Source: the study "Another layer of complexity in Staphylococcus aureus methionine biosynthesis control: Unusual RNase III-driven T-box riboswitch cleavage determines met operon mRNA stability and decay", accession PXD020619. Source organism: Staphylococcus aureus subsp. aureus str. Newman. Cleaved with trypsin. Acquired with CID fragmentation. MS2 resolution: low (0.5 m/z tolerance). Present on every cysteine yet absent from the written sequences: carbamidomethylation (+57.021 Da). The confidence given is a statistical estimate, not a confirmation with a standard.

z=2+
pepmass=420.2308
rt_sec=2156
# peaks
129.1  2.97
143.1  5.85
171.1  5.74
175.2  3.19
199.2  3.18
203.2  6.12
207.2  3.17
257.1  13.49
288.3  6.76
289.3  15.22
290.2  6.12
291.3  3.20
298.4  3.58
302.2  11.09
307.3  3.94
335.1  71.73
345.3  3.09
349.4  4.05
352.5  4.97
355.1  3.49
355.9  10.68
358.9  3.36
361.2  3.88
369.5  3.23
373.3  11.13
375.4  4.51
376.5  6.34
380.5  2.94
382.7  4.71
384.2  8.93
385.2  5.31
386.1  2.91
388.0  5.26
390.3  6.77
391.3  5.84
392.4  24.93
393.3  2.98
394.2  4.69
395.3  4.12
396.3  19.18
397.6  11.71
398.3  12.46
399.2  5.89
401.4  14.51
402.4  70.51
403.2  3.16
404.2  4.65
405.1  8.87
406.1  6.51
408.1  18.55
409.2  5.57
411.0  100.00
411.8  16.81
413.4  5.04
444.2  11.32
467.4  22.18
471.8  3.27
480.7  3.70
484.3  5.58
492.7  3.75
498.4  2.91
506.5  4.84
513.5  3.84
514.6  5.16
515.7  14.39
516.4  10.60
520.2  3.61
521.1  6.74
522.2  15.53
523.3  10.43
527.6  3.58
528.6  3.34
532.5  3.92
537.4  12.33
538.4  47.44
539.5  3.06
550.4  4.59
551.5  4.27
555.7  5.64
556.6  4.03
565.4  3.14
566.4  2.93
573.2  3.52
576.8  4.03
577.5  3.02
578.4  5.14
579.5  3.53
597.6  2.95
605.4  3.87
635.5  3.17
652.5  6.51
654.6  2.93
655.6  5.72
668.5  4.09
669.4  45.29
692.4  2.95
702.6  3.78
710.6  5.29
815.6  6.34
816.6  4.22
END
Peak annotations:
396.3  y4
467.4  y5
538.4  y6
669.4  y7
335.1  y7^2+
171.1  b2
302.2  b3
373.3  b4
444.2  b5
411.0  precursor-H2O^2+
539.5  y6 M+1
Leading candidate: GLMAAPSGK(+8.01) [0.98]
Mods: a heavy SILAC label on K9
Chemical formula: C29[13C]6H62N8[15N]2O11S
Explained intensity: 37%
Backbone bonds with an ion: 4 of 8
Precursor neutral mass: 838.447 Da